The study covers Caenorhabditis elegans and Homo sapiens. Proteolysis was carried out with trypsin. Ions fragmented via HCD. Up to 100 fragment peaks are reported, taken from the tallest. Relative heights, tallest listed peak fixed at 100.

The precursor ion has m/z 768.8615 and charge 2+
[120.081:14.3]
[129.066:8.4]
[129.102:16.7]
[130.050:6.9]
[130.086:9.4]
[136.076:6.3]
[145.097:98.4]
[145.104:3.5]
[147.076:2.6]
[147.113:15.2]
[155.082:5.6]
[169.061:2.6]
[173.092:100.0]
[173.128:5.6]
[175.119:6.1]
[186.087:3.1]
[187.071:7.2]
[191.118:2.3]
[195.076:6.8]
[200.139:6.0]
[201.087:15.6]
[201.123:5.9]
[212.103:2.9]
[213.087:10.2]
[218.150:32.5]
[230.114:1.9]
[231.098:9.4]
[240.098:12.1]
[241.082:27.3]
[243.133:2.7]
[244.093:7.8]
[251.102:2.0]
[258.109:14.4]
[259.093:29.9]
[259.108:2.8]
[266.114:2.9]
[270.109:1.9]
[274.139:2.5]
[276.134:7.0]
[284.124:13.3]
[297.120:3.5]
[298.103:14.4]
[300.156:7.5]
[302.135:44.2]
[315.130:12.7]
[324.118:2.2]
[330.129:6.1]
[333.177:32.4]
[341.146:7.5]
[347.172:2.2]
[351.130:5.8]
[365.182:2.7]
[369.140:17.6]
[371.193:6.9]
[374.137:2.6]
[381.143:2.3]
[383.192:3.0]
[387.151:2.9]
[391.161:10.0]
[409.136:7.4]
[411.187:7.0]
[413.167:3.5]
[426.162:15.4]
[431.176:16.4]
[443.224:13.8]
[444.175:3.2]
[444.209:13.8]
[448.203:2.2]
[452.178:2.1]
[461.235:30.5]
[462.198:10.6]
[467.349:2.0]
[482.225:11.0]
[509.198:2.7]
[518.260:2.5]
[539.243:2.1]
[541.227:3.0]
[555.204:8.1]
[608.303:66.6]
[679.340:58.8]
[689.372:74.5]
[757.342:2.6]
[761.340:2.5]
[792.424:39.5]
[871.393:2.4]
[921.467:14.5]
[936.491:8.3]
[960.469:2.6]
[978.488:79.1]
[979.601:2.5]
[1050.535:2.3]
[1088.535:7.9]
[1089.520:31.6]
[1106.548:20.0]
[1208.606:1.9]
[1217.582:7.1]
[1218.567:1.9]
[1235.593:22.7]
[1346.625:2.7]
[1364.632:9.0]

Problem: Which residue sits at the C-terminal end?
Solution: Lysine, symbol K.

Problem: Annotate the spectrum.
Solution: y1 (147.113), y2 (218.150), y3 (333.177), y4 (461.235), y5 (608.303), y6 (679.340), y7 (792.424), y8 (921.467), y9 (978.488), y10 (1106.548), y11 (1235.593), y12 (1364.632), b2 (173.092), b3 (302.135), b4 (431.176), y1-H2O (129.102), y1-NH3 (130.086), y2-H2O (200.139), y2-NH3 (201.123), y4-H2O (443.224), y4-NH3 (444.209), y9-H2O (960.469), y10-H2O (1088.535), y10-NH3 (1089.520), y11-H2O (1217.582), y11-NH3 (1218.567), y12-H2O (1346.625), b2-H2O (155.082), b3-H2O (284.124), b4-H2O (413.167), b5-H2O (541.227), a2 (145.097), a3 (274.139), int GE-H2O (169.061), int QG (186.087), int GE (187.071), int AE (201.087), int EQ-CO (230.114), int EE-CO (231.098), int EQ-H2O (240.098), int EE-H2O (241.082), int EL (243.133), int QD (244.093), int EQ (258.109), int EE (259.093), int FQ (276.134), int EQG-H2O (297.120), int GEL (300.156), int EQG (315.130), int AEE (330.129), int AFQ (347.172), int EEQ-H2O (369.140), int GELA (371.193), int EEQ (387.151), int FQD (391.161), int EEQG (444.175), int AFQD (462.198), imm(F) (120.081)

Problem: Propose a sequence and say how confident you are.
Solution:
- TAEEQGELAFQDAK [very high]